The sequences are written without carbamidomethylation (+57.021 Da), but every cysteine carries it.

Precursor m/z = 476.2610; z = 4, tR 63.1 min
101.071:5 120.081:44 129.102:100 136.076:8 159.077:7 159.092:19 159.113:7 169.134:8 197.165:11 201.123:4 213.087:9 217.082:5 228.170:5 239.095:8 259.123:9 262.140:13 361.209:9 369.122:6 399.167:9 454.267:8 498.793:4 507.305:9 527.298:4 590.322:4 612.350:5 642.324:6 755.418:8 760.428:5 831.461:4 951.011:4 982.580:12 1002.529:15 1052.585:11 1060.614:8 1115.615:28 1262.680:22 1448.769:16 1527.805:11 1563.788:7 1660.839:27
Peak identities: {"Imm-Q": 101.071, "Imm-F": 120.081, "Imm-W": 159.092, "internal PD": 213.087, "internal VK": 228.170, "y2": 262.140, "y3": 361.209, "internal PDW": 399.167, "b4": 454.267, "y8": 1002.529, "y9": 1115.615, "y10": 1262.680, "y11": 1448.769, "y12": 1563.788, "y13": 1660.839}
First choice: KIPDWFLNRQKDVKD
How sure: confident
Other contenders: -
Mass error: -0.5 ppm | Backbone bonds with an ion: 8 of 14 | Residues the ladder does not order: K1-I2, N8-D12, K14-D15

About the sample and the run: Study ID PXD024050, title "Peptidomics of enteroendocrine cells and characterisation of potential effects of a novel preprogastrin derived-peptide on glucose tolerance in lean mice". Sampled organism(s): Mus musculus. FACS-sorted cells or tissue homogenised in 6 M guanidine HCl, 80% acetonitrile precipitation, HLB µElution SPE, reduction and alkylation; nano-flow LC-MS/MS on Q Exactive Plus, data-dependent acquisition, PEAKS identification. Protease treatment was omitted before the peptides were measured.